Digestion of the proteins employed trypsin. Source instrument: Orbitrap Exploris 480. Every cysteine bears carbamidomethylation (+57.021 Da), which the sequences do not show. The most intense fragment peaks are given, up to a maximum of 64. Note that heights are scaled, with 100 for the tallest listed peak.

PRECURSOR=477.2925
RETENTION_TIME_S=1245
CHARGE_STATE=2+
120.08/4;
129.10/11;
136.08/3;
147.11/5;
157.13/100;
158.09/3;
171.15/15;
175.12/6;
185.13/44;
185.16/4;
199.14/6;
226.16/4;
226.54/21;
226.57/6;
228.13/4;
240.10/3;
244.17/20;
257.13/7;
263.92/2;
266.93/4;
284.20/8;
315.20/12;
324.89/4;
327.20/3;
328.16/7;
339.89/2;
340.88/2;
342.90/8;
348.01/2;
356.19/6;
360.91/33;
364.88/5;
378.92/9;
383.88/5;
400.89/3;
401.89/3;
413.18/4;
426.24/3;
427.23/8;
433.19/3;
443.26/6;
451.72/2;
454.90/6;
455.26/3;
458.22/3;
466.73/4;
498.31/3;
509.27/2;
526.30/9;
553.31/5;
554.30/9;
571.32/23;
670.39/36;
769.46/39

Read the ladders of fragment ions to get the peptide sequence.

Precursor neutral mass is 952.570 Da (m/z 477.2925, charge state 2+).

y series (read from the C-terminus; start 19.018, water plus a proton):
y1 147.11: +128.09 = K
y2 244.17: +97.06 = P
y3 315.20: +71.03 = A
y4 443.26: +128.06 = Q
y5 571.32: +128.06 = Q
y6 670.39: +99.07 = V
y7 769.46: +99.07 = V
MH+ minus the last y ion: 184.12 = perhaps A + L/I (order unknown)

b series, N-terminal end first, starting from the mass of a proton (1.007):
b2 185.13: +184.12 = perhaps A + L/I (order unknown)
b3 284.20: +99.07 = V

The steps fix {184.12}VVQQAPK, where a mass stands for residues that they leave open.

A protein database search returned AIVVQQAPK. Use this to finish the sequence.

Gap 184.12 -> AI (184.121)
Its calculated mass is 952.571 Da, and the precursor gives 952.570.

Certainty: 0.99
Fragment assignments: 157.13: a2 | 185.13: b2 | 769.46: y7 | 670.39: y6 | 571.32: y5 | 244.17: y2 | 171.15: int VV-28 | 315.20: y3 | 129.10: y1-18 | 554.30: y5-17 | 427.23: int VQQA | 284.20: b3 | 328.16: int QQA | 257.13: int QQ | 356.19: int VQQ | 443.26: y4 | 199.14: int VV | 147.11: y1 | 228.13: int VQ | 226.16: y2-18 | 455.26: int VVQQ | 327.20: int VVQ | 426.24: y4-17